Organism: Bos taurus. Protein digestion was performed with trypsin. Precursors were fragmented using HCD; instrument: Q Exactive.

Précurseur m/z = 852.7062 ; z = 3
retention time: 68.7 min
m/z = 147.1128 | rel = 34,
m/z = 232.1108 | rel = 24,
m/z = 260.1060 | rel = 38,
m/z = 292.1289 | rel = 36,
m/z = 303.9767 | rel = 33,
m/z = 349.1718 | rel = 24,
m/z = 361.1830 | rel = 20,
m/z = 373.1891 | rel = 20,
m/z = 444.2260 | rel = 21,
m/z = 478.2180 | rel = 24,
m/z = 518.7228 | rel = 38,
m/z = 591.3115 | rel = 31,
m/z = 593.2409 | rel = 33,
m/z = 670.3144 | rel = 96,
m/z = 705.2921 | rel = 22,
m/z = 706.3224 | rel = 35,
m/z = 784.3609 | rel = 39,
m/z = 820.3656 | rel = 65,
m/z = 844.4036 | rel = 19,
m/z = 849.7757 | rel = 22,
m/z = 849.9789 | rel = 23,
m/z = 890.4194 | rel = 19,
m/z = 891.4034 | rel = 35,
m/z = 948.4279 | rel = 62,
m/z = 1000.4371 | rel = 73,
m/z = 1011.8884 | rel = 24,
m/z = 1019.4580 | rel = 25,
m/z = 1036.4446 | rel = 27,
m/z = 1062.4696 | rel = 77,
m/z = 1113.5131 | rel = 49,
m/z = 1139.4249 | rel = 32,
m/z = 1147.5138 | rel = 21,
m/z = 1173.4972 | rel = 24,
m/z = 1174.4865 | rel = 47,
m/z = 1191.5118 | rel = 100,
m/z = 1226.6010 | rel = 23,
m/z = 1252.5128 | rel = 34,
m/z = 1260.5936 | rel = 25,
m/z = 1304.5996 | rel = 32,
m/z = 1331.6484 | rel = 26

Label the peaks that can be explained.
ion	m/z
y1	147.1128
SFG internal	292.1289
y3	349.1718
y4	478.2180
y5	593.2409
y6	706.3224
y7	820.3656
y8	891.4034
y9	948.4279
y10	1062.4696
b11	1139.4249
y11-H2O	1173.4972
y11-NH3	1174.4865
y11	1191.5118
b12	1252.5128
y12	1304.5996

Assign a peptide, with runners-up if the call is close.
{"ESPSFGM(ox)GSENLIENGANLDESDK": "very high"}
Apparently also in the isolation window: C(cam)VIALQEGDVDTLDR, charge 2, m/z 852.42; its peaks: b2 260.1060, b3 373.1891, b4 444.2260, y8 890.4194, y9 1019.4580, y12 1331.6484